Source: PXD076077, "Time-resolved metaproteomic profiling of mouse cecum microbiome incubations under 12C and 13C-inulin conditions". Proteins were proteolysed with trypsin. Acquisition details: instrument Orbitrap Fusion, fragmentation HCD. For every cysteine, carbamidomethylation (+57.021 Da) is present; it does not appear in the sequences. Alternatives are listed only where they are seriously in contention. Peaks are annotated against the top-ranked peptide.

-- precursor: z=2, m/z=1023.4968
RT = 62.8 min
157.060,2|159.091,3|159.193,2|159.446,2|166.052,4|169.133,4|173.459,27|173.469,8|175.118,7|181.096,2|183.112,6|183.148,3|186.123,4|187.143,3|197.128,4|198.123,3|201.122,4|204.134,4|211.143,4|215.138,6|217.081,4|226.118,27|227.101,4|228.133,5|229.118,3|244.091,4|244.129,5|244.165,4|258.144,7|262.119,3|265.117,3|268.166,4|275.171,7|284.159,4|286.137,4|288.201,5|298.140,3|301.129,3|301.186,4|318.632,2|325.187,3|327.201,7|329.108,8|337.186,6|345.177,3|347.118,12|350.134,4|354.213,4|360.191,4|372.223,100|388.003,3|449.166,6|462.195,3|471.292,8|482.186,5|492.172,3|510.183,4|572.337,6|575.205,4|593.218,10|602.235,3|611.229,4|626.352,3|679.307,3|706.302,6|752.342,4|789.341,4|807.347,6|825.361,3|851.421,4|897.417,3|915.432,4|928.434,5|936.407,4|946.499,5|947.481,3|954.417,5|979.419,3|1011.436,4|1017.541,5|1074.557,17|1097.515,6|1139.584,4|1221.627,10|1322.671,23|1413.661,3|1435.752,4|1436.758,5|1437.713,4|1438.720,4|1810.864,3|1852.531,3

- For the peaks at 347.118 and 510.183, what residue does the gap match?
  That is a gap of 163.065, so it matches tyrosine (Y) (residue mass 163.063).

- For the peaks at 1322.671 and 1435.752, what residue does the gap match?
  The step is 113.081; leucine or isoleucine (L/I) has residue mass 113.084 and matches it.

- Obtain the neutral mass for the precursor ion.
  Computed: 2044.979 Da. Method: (m/z − 1.00728) × 2.

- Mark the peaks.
  275.171: y2 | 372.223: y3 | 471.292: y4 | 572.337: y5 | 946.499: y8 | 1017.541: y9 | 1074.557: y10 | 1221.627: y11 | 1322.671: y12 | 1435.752: y13 | 347.118: b4 | 510.183: b5 | 611.229: b6 | 825.361: b8 | 258.144: y2-17 | 354.213: y3-18 | 329.108: b4-18 | 492.172: b5-18 | 593.218: b6-18 | 706.302: b7-18 | 807.347: b8-18 | 954.417: b9-18 | 1011.436: b10-18 | 482.186: a5 | 169.133: internal VP-28 | 183.112: internal TV-18 | 187.143: internal TL-28 | 197.128: internal VP | 198.123: internal PQ-28 | 201.122: internal TV | 215.138: internal TL | 226.118: internal PQ | 265.117: internal YT | 325.187: internal VPQ | 1436.758: y13 iso1

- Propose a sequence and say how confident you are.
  {"SGSDYTLTFGACTITVPQK": "firm, 99%"}

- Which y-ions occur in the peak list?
  y2, y3, y4, y5, y8, y9, y10, y11, y12 and y13.